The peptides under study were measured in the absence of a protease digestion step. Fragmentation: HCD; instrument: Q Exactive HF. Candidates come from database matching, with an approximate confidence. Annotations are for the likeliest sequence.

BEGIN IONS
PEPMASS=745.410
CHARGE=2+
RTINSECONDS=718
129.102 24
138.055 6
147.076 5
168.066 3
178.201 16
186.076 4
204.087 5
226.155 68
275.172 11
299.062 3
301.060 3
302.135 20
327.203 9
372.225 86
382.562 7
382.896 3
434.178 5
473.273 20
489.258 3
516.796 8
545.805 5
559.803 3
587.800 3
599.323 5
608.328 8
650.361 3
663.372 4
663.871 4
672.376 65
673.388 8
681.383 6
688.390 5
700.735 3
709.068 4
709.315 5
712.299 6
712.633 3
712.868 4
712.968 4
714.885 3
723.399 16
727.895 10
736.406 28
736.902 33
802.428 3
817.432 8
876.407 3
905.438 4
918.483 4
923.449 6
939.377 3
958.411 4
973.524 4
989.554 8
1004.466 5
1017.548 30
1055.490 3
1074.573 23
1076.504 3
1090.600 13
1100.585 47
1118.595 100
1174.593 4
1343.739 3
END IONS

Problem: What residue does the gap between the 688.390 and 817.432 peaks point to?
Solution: Observed difference: 129.042. Matching residue: glutamate (E). Residue mass: 129.043.

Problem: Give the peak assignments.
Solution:
147.08,y1
275.17,y2
372.23,y3
473.27,y4
673.39,y6
802.43,y7
489.26,b4
688.39,b6
817.43,b7
918.48,b8
1017.55,b9
1118.60,b10
559.80,b10++
608.33,b11++
1343.74,b12
672.38,b12++
1100.59,b10-H2O
599.32,b11-H2O++
663.37,b12-H2O++
989.55,a9
1090.60,a10
736.41,precursor-H2O++
736.90,precursor-NH3++
226.16,internal-PK
327.20,internal-TPK
663.87,b12-H2O++ isotope

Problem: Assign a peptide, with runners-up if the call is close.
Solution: AFNRAKETVTPKQ
ID confidence: 99%

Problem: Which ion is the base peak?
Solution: The peak at m/z 1118.595 belongs to b10, i.e. the first 10 residues (AFNRAKETVT), charge 1+.

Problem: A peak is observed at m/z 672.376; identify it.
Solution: m/z 672.376 is identified as b12++, representing the first 12 residues (AFNRAKETVTPK), charge 2+.

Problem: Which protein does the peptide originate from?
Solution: Uncharacterized protein (LOC112289950, A9SU25), residues 178 to 190.

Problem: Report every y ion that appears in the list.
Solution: y1, y2, y3, y4, y6 and y7.